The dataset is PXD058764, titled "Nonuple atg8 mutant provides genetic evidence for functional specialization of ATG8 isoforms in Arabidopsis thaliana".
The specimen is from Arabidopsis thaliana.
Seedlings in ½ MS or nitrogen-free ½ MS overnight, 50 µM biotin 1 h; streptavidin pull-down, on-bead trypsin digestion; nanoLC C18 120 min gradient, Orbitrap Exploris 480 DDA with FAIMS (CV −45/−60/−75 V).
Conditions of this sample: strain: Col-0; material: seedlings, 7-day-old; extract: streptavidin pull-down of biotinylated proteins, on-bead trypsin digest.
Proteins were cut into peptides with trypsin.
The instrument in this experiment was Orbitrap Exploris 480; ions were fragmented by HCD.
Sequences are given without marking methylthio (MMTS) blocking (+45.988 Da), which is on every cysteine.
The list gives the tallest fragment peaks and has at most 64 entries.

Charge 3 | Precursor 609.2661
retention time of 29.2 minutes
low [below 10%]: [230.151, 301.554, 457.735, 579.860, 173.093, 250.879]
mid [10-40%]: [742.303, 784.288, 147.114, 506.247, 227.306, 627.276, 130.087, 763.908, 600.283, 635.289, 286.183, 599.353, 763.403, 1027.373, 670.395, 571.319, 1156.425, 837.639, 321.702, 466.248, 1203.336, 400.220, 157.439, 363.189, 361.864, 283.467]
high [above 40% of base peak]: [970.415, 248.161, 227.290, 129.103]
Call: KKNEVAEDQCETEEK
How sure: good
Theoretical neutral mass: 1824.7870 Da
Mass error: -5.7 ppm
Bond coverage: 9 of 14
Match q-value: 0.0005
Measured neutral mass: 1824.776 Da
Residues whose order the peaks leave open: N3-V5, T12-E14
Peak identities: [(129.10, "b2 2+"), (130.09, "y1-NH3"), (147.11, "y1"), (400.22, "b7 2+"), (457.74, "b8 2+"), (506.25, "y4"), (599.35, "b5"), (635.29, "y5"), (670.40, "b6"), (784.29, "y6"), (1027.37, "y8"), (1156.43, "y9")]